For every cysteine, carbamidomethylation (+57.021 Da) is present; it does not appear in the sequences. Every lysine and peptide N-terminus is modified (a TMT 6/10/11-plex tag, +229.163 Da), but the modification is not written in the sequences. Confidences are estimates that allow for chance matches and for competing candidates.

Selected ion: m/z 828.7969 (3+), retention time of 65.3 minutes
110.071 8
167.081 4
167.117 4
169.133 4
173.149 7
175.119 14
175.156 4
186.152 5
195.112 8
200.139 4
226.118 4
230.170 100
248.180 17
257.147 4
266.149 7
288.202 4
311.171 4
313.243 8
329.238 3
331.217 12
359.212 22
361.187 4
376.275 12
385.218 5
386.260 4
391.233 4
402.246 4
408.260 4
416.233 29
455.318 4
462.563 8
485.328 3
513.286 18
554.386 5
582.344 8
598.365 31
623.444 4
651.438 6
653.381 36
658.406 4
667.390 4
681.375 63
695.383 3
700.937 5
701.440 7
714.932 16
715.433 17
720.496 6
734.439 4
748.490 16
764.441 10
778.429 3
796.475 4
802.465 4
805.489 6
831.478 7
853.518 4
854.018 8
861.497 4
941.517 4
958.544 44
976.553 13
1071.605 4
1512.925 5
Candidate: EGPPAPPPVKPPPS[Phospho]PVNIR, 0.99
Mods: phosphorylation on S14
Monoisotopic mass: 2483.3707 Da
Share of listed intensity explained: 72%
Neutral mass: 2483.369 Da
Stretches of unproven order: P4-A5, P7-V9, P11-S14, P15-V16
Fragment assignments:
110.071 8 ?
167.081 4 ?
167.117 4 internal PP-CO
169.133 4 ?
173.149 7 ?
175.119 14 y1
175.156 4 ?
186.152 5 ?
195.112 8 internal PP
200.139 4 ?
226.118 4 ?
230.170 100 whole tag
248.180 17 ?
257.147 4 ?
266.149 7 internal PPA
288.202 4 y2
311.171 4 internal PVN
313.243 8 ?
329.238 3 ?
331.217 12 a1
359.212 22 b1
361.187 4 ?
376.275 12 ?
385.218 5 y3-NH3
386.260 4 ?
391.233 4 internal PPPV
402.246 4 y3
408.260 4 ?
416.233 29 b2
455.318 4 internal KP
462.563 8 ?
485.328 3 ?
513.286 18 b3
554.386 5 internal PVK
582.344 8 ?
598.365 31 y5
623.444 4 ?
651.438 6 internal PPVK
653.381 36 a5
658.406 4 y10-H3PO4++
667.390 4 y6-H3PO4
681.375 63 b5
695.383 3 ?
700.937 5 ?
701.440 7 ?
714.932 16 b10++
715.433 17 b10++ M+1
720.496 6 ?
734.439 4 ?
748.490 16 internal PPPVK
764.441 10 y7-H3PO4
778.429 3 b6
796.475 4 ?
802.465 4 ?
805.489 6 ?
831.478 7 ?
853.518 4 y14-H3PO4++
854.018 8 ?
861.497 4 y8-H3PO4
941.517 4 ?
958.544 44 y9-H3PO4
976.553 13 ?
1071.605 4 b9
1512.925 5 ?

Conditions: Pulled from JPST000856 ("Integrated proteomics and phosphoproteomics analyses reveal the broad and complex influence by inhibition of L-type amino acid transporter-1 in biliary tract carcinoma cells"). Sampled organism(s): Homo sapiens. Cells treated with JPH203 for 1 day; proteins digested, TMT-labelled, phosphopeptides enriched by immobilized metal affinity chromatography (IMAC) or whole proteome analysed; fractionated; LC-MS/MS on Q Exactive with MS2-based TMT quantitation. Sample conditions: strain: HuCCT1; material: biliary tract cancer cells; extract: IMAC phosphopeptide enrichment. Proteolytic enzyme: trypsin. Instrument used: Q Exactive.